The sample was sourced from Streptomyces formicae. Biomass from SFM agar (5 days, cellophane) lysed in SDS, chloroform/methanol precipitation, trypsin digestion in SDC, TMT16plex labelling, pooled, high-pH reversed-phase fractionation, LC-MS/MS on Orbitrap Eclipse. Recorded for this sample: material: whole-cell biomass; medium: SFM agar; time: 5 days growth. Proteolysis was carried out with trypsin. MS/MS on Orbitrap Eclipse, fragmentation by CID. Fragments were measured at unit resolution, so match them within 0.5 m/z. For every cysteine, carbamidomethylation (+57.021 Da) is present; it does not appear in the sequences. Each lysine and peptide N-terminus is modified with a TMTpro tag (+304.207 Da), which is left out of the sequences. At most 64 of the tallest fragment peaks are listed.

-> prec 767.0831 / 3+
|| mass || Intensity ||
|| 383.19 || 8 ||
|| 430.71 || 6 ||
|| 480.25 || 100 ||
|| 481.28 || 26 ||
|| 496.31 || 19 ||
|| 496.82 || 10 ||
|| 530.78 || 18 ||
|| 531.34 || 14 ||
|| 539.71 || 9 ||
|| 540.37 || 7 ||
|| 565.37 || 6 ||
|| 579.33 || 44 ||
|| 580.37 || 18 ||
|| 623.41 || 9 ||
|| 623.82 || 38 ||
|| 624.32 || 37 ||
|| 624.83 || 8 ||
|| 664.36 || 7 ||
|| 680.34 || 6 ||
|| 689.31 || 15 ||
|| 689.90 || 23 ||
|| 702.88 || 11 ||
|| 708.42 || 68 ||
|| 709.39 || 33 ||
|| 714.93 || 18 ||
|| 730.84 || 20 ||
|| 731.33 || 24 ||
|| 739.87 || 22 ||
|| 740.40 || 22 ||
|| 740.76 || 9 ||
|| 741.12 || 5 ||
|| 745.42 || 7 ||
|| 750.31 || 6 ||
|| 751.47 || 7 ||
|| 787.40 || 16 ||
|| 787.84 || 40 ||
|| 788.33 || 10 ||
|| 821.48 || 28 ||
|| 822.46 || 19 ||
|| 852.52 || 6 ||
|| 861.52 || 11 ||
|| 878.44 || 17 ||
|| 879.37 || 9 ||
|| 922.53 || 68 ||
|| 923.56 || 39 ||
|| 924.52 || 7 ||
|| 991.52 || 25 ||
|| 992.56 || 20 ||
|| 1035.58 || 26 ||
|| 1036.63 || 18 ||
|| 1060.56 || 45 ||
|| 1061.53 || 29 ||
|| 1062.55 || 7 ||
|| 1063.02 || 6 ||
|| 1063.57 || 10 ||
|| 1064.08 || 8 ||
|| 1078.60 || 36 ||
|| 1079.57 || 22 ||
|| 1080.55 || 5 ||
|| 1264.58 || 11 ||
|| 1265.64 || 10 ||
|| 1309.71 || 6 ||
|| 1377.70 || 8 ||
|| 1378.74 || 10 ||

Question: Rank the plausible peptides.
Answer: NTGSVDLSWLTLEVPAHR
How sure: very strong

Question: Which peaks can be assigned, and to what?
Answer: 480.25 is y4, 708.42 is y6, 922.53 is y8, 1060.56 is b8-H2O, 579.33 is y5, 923.56 is y8 isotope, 623.82 is b9-H2O++, 1078.60 is b8, 709.39 is y6 isotope, 821.48 is y7, 1035.58 is y9, 481.28 is y4 isotope, 991.52 is b7, 1079.57 is b8 isotope, 739.87 is b11++, 992.56 is b7 isotope, 822.46 is y7 isotope, 496.31 is b7++, 580.37 is y5 isotope, 1036.63 is y9 isotope, 878.44 is b6, 787.40 is b12-H2O++, 689.31 is b10++, 1264.58 is b9, 1265.64 is b9 isotope, 1063.57 is b17++, 879.37 is b6 isotope, 1377.70 is b10, 383.19 is y3, 745.42 is b5-H2O, 664.36 is b4, 680.34 is b10-H2O++

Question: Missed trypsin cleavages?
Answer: None present.

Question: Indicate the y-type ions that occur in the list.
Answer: y3, y4, y5, y6, y7, y8 and y9.

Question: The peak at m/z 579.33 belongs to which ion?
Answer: Peak at m/z 579.33, assigned y5: the last 5 residues (VPAHR), charge 1+.

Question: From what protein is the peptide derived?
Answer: Cupin type-2 domain-containing protein (KY5_0703, A0A291Q1W4), residues 103 to 120.